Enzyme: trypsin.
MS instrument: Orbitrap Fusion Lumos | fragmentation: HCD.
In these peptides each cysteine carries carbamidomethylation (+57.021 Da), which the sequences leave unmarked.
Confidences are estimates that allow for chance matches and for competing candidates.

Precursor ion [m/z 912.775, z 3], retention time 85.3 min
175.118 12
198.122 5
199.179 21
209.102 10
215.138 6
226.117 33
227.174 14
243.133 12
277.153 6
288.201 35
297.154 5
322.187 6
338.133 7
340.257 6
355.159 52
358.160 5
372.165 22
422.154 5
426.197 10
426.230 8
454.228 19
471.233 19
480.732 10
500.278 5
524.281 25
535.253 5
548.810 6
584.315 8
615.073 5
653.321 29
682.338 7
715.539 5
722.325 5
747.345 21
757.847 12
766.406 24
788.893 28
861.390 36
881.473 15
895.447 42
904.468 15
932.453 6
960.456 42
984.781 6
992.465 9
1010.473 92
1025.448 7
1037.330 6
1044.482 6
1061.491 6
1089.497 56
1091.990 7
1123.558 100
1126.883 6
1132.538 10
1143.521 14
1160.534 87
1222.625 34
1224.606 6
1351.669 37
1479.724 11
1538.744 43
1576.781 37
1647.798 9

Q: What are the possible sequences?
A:
* AHYVLM[Dioxidation]NVEAPQEVIDELETTFR, 0.90

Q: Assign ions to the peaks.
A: 175.12 = y1, 198.12 = int. PQ-CO, 209.10 = b2, 215.14 = int. EL-CO, 226.12 = int. PQ, 243.13 = int. EL, 297.15 = int. APQ, 322.19 = y2, 355.16 = int. PQE, 358.16 = int. IDE, 372.17 = b3, 426.20 = int. EAPQ, 454.23 = int. PQEV, 471.23 = b4, 480.73 = b8^2, 524.28 = y4, 584.32 = b5, 653.32 = y5, 682.34 = int. PQEVID, 747.35 = b6, 757.85 = b13^2, 766.41 = y6, 788.89 = y13^2, 861.39 = b7, 895.45 = y7, 960.46 = b8, 992.47 = y8-H2O, 1010.47 = y8, 1089.50 = b9, 1123.56 = y9, 1132.54 = a10, 1160.53 = b10, 1222.63 = y10, 1351.67 = y11, 1479.72 = y12, 1576.78 = y13